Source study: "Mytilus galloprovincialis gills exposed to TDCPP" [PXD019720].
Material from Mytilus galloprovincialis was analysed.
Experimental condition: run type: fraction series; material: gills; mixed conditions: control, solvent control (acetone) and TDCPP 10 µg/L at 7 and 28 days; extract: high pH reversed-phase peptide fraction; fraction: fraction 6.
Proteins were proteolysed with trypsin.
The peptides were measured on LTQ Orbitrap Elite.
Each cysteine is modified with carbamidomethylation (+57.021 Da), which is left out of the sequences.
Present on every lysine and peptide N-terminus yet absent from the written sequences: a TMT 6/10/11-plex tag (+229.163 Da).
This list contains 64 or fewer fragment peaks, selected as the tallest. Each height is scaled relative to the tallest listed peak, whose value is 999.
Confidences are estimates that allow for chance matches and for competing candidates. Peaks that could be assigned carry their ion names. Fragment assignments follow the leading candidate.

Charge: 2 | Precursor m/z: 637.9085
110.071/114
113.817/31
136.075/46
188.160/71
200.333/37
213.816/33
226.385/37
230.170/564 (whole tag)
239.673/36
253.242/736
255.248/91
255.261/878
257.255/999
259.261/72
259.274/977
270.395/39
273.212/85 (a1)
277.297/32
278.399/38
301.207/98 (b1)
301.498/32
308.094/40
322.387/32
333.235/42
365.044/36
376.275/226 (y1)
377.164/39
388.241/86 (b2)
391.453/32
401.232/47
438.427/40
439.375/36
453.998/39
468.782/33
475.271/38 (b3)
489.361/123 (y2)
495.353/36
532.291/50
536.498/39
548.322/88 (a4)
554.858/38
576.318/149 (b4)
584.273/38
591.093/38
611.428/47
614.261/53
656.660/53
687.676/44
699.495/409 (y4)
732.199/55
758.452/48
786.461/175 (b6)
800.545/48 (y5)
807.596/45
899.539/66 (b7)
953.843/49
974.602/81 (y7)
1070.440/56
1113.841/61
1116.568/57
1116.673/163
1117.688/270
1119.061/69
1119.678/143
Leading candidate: ASSTPIIK (0.99)
Chemical formula: C52[13C]8H105N11[15N]2O16
Theoretical neutral mass: 1273.8011 Da
Error: +1.0 ppm
Intensity explained: 27%
Cleavages seen: 6 of 7
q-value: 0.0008
From protein: Bifunctional lysine-specific demethylase and histidyl-hydroxylase (MGAL_10B082839, A0A8B6CV46)
Position in protein: 34-41
Observed mass: 1273.802 Da
Order not fixed by the main ion series: P5-I6